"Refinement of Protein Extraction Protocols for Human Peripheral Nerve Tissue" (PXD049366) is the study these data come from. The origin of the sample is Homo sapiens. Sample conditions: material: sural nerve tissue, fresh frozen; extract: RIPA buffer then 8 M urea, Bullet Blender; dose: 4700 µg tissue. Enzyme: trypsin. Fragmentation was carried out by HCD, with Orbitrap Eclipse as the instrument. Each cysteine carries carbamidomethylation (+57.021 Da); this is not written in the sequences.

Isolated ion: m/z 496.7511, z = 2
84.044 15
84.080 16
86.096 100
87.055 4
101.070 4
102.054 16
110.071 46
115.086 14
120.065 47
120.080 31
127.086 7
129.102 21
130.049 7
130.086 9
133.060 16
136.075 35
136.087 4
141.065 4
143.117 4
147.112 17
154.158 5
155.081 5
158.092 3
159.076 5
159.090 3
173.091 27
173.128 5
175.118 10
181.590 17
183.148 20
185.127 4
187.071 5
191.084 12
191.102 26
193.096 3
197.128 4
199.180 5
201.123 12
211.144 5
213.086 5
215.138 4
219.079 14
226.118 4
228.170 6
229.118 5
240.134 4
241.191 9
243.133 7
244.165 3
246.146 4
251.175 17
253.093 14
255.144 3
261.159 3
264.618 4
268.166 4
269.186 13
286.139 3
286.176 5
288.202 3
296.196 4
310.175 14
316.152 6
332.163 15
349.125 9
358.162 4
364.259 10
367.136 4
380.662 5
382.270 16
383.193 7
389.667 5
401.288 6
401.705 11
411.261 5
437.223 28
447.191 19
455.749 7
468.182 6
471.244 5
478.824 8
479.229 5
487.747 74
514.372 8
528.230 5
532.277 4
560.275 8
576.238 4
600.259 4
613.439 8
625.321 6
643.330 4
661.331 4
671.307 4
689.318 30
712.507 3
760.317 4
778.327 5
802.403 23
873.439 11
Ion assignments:
120.065  y1
191.102  y2
661.331  y6
219.079  b2
332.163  b3
447.191  b4
560.275  b5
689.318  b6
802.403  b7
873.439  b8
102.054  y1-H2O
173.091  y2-H2O
286.176  y3-H2O
643.330  y6-H2O
155.081  b2-CH4SO
268.166  b3-CH4SO
383.193  b4-CH4SO
625.321  b6-CH4SO
671.307  b6-H2O
191.084  a2
532.277  a5
487.747  precursor-H2O 2+
358.162  internal DIE
471.244  internal LDIE
84.044  imm E-H2O
86.096  imm L/I
Likeliest peptide: M[+15.9949]ALDIEIAT
Reliability: 0.99
PTMs: oxidation on M1
Elemental formula: C42H73N9O16S
Theoretical neutral mass: 991.4896 Da
Mass error: -2.0 ppm
Share of listed intensity explained: 43%
Bonds covered: 7 of 8
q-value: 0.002
Termini: one end was not made by the enzyme
Residues the ladder does not order: M1-A2